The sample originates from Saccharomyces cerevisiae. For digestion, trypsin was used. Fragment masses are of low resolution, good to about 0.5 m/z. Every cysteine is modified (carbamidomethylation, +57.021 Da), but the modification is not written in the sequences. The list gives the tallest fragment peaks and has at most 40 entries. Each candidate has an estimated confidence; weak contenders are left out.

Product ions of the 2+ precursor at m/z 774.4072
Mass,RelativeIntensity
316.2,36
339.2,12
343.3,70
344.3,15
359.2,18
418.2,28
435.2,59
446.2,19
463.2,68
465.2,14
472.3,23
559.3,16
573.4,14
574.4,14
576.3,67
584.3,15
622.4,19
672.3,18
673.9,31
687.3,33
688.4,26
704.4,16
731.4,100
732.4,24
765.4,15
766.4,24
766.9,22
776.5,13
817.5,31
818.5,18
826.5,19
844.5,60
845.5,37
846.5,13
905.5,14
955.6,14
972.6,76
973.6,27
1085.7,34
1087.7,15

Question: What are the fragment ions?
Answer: 343.3 is y3 | 472.3 is y4 | 573.4 is y5 | 731.4 is y7 | 844.5 is y8 | 972.6 is y9 | 1085.7 is y10 | 673.9 is y12++ | 316.2 is b3 | 463.2 is b4 | 576.3 is b5 | 704.4 is b6 | 817.5 is b7 | 826.5 is y8-H2O | 955.6 is y9-NH3 | 446.2 is b4-NH3 | 559.3 is b5-NH3 | 687.3 is b6-NH3 | 435.2 is a4 | 765.4 is prec-H2O++ | 732.4 is y7 M+1 | 818.5 is b7 M+1 | 845.5 is y8 M+1 | 973.6 is y9 M+1

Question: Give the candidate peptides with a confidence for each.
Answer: SNNFLQLSATEPVK (confidence 99%)

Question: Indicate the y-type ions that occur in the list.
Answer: y3, y4, y5, y7, y8, y9, y10 and y12.

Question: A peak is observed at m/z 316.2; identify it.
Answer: That's b3 at m/z 316.2, in other words the first 3 residues (SNN), charge 1+.

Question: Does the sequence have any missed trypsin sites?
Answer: No, none.